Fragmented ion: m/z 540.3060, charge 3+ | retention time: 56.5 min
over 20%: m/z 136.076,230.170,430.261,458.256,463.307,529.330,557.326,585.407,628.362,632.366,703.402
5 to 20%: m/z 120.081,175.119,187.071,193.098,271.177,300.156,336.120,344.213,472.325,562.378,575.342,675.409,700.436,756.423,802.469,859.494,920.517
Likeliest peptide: [+229.1629]-NNVAAGYDIALLR
Match probability: 0.99
Formula: C69[13C]4H120N19[15N]O21
Calculated monoisotopic mass: 1617.9041 Da
Mass error: -4.9 ppm
Cleavages seen: 10 of 12
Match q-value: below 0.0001
Source protein: pancreatic elastase (cela1.6, Q6AZC0)
Protein positions: 115-127
Taxon: Danio rerio
Order taken from the database: A10-L12
Peaks accounted for: 136.076 imm. Y | 175.119 y1 | 230.170 tag ion | 271.177 y2-17 | 300.156 int. DIA | 336.120 int. GYD | 344.213 b1 | 430.261 a2 | 458.256 b2 | 472.325 y4 | 529.330 a3 | 557.326 b3 | 585.407 y5 | 628.362 b4 | 700.436 y6 | 756.423 b6 | 920.517 y8
Further peaks fit a co-eluting peptide: [+229.1629]-TIMGAVGEAVSK[+229.1629] (3+, m/z 540.98): 463.307 y2 | 562.378 y3 | 575.342 b3 | 632.366 b4 | 703.402 b5 | 802.469 b6 | 859.494 b7

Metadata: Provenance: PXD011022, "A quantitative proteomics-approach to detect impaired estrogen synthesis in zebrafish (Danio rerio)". In terms of species, the sample is from Danio rerio. Sample conditions: material: testis; time: 21 days exposure. The proteins underwent trypsin digestion. Mass spectrometer: Q Exactive.